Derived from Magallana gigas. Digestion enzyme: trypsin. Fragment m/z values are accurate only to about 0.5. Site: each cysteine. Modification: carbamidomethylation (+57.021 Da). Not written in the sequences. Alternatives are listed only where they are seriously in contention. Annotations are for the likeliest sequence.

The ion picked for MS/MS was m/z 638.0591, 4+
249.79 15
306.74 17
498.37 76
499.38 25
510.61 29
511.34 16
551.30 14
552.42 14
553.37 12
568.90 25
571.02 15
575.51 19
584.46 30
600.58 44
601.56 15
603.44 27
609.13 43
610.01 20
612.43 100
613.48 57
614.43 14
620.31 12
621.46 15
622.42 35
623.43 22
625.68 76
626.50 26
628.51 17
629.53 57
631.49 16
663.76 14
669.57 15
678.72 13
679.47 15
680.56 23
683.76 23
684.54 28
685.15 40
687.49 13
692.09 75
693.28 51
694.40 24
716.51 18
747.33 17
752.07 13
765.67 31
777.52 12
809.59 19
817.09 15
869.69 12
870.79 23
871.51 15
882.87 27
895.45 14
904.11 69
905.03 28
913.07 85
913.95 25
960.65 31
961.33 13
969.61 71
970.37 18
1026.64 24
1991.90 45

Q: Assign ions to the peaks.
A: y4++ 249.79, y5++ 306.74, y4+ 498.37, y4+ M+1 499.38, b9++ or y13+++ 510.61, b10++ 584.46, b16+++ 609.13, y5+ 612.43, y17+++ 625.68, y11++ or y18+++ 663.76, b12++ 669.57, y12++ 692.09, b13++ 747.33, y13++ 765.67, b15++ 869.69, b16-H2O++ 904.11, b16++ 913.07, b17-H2O++ 960.65, b17++ 969.61, b18++ 1026.64

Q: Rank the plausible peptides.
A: {"YNHFNDGGDFGLREDSINPLLR": "99%"}

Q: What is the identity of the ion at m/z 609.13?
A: Ion b16+++ is the peak at m/z 609.13: the first 16 residues (YNHFNDGGDFGLREDS), charge 3+.